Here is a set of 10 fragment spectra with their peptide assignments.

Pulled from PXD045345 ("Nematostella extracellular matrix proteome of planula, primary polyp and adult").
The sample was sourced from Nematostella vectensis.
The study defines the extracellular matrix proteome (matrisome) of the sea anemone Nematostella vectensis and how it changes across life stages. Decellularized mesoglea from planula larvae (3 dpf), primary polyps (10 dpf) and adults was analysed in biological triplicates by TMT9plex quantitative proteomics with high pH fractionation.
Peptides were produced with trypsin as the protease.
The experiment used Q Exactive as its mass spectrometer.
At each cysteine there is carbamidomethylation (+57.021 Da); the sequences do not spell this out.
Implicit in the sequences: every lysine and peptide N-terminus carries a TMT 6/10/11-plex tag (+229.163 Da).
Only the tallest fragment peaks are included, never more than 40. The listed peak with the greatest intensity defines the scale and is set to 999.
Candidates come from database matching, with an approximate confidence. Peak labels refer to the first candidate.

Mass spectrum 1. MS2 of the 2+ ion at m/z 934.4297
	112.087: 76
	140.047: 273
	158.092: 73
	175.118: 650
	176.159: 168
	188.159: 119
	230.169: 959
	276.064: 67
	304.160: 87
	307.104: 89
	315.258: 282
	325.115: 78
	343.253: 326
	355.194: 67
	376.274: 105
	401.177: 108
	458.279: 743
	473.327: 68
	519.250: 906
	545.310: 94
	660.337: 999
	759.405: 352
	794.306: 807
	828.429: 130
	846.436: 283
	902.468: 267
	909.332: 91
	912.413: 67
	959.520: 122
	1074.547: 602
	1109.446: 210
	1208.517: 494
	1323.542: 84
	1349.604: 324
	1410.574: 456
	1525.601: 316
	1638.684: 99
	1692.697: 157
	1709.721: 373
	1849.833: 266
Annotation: 175.118: y(1) +R | 304.160: y(2) +E | 519.250: y(4) +TN | 794.306: y(6) +CD | 909.332: y(7) +D | 1109.446: y(9) +SL | 1208.517: y(10) +V | 1323.542: y(11) +D | 1410.574: y(12) +S | 1525.601: y(13) +D | 343.253: b(1) +L | 458.279: b(2) +D | 545.310: b(3) +S | 660.337: b(4) +D | 759.405: b(5) +V | 846.436: b(6) +S | 959.520: b(7) +L | 1074.547: b(8) +D | 1349.604: b(10) +CD | 158.092: y(1)-NH3 | 401.177: y(3)-NH3 | 828.429: b(6)-H2O | 315.258: a(1) | 276.064: int DC | 112.087: imm. R-NH3 | 230.169: whole tag
Putative peptide: LDSDVSLDCDTNER, probability 99%

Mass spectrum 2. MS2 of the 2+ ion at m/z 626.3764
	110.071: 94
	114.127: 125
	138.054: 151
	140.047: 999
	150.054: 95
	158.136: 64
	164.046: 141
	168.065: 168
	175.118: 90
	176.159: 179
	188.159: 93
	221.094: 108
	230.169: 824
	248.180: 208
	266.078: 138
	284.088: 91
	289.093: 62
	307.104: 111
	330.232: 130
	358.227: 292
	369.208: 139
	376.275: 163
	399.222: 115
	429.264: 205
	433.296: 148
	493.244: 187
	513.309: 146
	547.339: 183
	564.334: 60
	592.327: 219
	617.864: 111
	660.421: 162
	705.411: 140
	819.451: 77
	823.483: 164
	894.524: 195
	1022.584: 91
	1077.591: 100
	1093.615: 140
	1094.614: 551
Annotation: 376.275: y(1) +K | 433.296: y(2) +G | 547.339: y(3) +N | 660.421: y(4) +L | 823.483: y(5) +Y | 894.524: y(6) +A | 358.227: b(1) +Q | 429.264: b(2) +A | 592.327: b(3) +Y | 705.411: b(4) +L | 819.451: b(5) +N | 330.232: a(1) | 564.334: a(3) | 617.864: precursor-NH3^2 | 230.169: whole tag
Putative peptide: QAYLNGK, probability 99%

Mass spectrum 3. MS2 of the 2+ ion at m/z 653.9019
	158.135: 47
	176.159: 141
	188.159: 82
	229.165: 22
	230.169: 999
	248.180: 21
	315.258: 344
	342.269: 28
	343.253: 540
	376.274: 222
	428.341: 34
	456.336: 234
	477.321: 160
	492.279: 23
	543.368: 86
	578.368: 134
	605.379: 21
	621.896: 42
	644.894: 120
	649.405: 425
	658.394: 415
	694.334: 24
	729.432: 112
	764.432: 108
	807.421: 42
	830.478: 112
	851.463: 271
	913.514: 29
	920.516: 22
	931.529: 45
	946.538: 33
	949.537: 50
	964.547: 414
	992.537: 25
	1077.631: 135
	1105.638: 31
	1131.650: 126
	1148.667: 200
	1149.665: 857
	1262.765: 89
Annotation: 376.274: y(1) +K | 477.321: y(2) +T | 578.368: y(3) +T | 649.405: y(4) +A | 764.432: y(5) +D | 851.463: y(6) +S | 964.547: y(7) +L | 343.253: b(1) +I | 456.336: b(2) +L | 543.368: b(3) +S | 658.394: b(4) +D | 729.432: b(5) +A | 830.478: b(6) +T | 931.529: b(7) +T | 946.538: y(7)-H2O | 913.514: b(7)-H2O | 315.258: a(1) | 428.341: a(2) | 644.894: precursor-H2O^2 | 230.169: whole tag
Putative peptide: ILSDATTK, probability 99%

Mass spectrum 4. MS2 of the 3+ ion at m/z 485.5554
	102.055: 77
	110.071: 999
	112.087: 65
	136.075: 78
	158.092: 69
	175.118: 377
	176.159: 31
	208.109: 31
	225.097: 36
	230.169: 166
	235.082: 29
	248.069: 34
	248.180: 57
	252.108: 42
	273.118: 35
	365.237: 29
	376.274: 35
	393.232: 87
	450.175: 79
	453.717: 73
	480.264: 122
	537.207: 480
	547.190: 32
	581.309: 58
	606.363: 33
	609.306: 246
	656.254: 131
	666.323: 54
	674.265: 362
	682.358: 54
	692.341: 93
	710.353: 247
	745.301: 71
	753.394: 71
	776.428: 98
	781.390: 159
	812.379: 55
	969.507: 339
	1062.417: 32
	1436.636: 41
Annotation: 175.118: y(1) +R | 450.175: y(3) +CD | 537.207: y(4) +S | 674.265: y(5) +H | 745.301: y(6) +A | 1062.417: y(9) +SET | 393.232: b(1) +Y | 480.264: b(2) +S | 609.306: b(3) +E | 710.353: b(4) +T | 781.390: b(5) +A | 158.092: y(1)-NH3 | 273.118: y(2)-NH3 | 656.254: y(5)-H2O | 692.341: b(4)-H2O | 365.237: a(1) | 581.309: a(3) | 682.358: a(4) | 753.394: a(5) | 225.097: int HS | 248.069: int SC | 102.055: imm. E | 110.071: imm. H | 112.087: imm. R-NH3 | 136.075: imm. Y | 230.169: whole tag
Putative peptide: YSETAHSCDR, probability 99%

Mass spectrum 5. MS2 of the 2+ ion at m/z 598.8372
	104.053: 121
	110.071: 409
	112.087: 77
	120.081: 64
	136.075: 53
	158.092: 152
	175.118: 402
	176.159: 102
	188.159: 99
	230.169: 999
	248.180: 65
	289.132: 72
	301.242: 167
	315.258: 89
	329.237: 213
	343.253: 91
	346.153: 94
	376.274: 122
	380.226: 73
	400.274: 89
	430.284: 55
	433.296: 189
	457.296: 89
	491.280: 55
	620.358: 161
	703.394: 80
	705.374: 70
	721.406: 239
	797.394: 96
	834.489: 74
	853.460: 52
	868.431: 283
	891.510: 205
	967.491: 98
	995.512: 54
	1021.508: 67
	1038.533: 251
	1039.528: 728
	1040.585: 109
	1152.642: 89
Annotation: 175.118: y(1) +R | 797.394: y(7) | 868.431: y(8) +A | 329.237: b(1) +V | 400.274: b(2) +A | 457.296: b(3) +G | 620.358: b(4) +Y | 721.406: b(5) +T | 834.489: b(6) +L | 891.510: b(7) +G | 158.092: y(1)-NH3 | 289.132: y(2)-NH3 | 346.153: y(3)-NH3 | 703.394: b(5)-H2O | 301.242: a(1) | 104.053: imm. M | 112.087: imm. R-NH3 | 136.075: imm. Y | 230.169: whole tag
Putative peptide: VAGYTLGMR, probability 99%

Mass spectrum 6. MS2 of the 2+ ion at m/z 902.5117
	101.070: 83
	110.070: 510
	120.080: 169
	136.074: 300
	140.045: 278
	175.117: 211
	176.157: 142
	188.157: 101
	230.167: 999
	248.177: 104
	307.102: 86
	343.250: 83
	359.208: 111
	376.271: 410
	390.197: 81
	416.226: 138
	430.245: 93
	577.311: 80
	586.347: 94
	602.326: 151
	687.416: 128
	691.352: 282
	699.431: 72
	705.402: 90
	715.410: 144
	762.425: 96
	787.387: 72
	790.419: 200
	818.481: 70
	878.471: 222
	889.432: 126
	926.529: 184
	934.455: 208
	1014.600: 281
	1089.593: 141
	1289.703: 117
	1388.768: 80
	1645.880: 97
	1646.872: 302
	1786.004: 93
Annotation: 376.271: y(1) +K | 705.402: y(4) +NNT | 818.481: y(5) +L | 1014.600: y(7) +PV | 359.208: b(1) +E | 430.245: b(2) +A | 577.311: b(3) +F | 691.352: b(4) +N | 790.419: b(5) +V | 762.425: a(5) | 120.080: imm. F | 230.167: whole tag
Putative peptide: EAFNVPVLNNTK, probability 90%

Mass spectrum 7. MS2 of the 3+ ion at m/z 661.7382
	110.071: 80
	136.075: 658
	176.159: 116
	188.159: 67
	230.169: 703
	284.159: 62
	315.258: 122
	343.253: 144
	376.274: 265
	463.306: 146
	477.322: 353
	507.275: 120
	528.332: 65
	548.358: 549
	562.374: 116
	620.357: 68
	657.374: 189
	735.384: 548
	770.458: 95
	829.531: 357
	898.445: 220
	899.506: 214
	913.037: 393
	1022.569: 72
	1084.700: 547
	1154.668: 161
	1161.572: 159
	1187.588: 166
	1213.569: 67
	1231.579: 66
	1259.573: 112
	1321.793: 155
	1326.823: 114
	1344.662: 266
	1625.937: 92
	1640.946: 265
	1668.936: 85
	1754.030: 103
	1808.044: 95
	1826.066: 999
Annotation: 376.274: y(1) +K | 463.306: y(2) +S | 562.374: y(3) +V | 829.531: y(6) +PGI | 1084.700: y(8) +VR | 1326.823: y(10) +IE | 1640.946: y(13) +GQE | 343.253: b(1) +I | 528.332: b(3) +GQ | 657.374: b(4) +E | 770.458: b(5) +I | 899.506: b(6) +E | 1154.668: b(8) +VR | 315.258: a(1) | 230.169: whole tag
Putative peptide: IGQEIEVRPGIVSK, probability 99%

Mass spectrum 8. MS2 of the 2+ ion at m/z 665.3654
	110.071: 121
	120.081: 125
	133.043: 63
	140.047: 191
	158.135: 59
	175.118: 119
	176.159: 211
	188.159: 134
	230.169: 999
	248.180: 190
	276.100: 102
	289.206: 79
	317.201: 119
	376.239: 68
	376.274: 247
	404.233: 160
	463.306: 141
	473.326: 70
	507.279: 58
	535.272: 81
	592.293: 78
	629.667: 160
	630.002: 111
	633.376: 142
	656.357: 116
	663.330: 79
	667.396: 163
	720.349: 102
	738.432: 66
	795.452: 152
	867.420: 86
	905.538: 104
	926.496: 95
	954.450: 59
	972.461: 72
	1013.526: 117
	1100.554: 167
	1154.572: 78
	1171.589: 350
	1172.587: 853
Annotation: 376.274: y(1) +K | 463.306: y(2) +S | 667.396: y(4) +GF | 738.432: y(5) +A | 795.452: y(6) +G | 926.496: y(7) +M | 1013.526: y(8) +S | 317.201: b(1) +S | 404.233: b(2) +S | 535.272: b(3) +M | 592.293: b(4) +G | 663.330: b(5) +A | 720.349: b(6) +G | 867.420: b(7) +F | 954.450: b(8) +S | 289.206: a(1) | 376.239: a(2) | 507.279: a(3) | 656.357: precursor-H2O^2 | 276.100: int SMG | 120.081: imm. F | 230.169: whole tag
Putative peptide: SSMGAGFSK, probability 99%

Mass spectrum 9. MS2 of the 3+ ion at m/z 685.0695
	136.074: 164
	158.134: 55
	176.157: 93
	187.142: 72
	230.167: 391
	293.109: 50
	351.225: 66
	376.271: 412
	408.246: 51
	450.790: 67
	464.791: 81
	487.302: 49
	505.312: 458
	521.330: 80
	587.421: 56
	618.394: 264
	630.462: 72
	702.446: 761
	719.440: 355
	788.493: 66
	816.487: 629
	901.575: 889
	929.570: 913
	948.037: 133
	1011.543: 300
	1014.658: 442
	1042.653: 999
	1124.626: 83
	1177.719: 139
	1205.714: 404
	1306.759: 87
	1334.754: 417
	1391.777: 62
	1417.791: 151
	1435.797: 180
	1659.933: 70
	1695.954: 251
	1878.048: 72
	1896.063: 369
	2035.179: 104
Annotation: 376.271: y(1) +K | 505.312: y(2) +E | 618.394: y(3) +L | 719.440: y(4) +T | 1011.543: y(6) +YE | 1124.626: y(7) +L | 587.421: b(1) +K | 702.446: b(2) +D | 816.487: b(3) +N | 929.570: b(4) +L | 1042.653: b(5) +L | 1205.714: b(6) +Y | 1334.754: b(7) +E | 1435.797: b(8) +T | 487.302: y(2)-H2O | 1417.791: b(8)-H2O | 788.493: a(3) | 901.575: a(4) | 1014.658: a(5) | 1177.719: a(6) | 1306.759: a(7) | 293.109: int YE | 136.074: imm. Y | 230.167: whole tag
Putative peptide: KDNLLYETLEK, probability 99%

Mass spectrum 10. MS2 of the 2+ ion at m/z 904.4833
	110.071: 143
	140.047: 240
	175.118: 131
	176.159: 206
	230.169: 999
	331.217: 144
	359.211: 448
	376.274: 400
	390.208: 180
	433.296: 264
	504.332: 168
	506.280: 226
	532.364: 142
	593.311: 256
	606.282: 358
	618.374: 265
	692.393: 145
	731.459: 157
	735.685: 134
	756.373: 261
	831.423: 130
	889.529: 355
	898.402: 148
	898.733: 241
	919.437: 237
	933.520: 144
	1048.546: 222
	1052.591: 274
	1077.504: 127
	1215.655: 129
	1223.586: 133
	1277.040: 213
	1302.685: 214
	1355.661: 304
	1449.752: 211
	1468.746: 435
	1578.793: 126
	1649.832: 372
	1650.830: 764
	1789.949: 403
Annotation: 376.274: y(1) +K | 504.332: y(2) +Q | 618.374: y(3) +N | 731.459: y(4) +L | 889.529: y(6) +GT | 1052.591: y(7) +Y | 1215.655: y(8) +Y | 1302.685: y(9) +S | 1449.752: y(10) +F | 359.211: b(1) +E | 506.280: b(2) +F | 593.311: b(3) +S | 756.373: b(4) +Y | 919.437: b(5) +Y | 1077.504: b(7) +GT | 331.217: a(1) | 230.169: whole tag
Putative peptide: EFSYYGTLNQK, probability 99%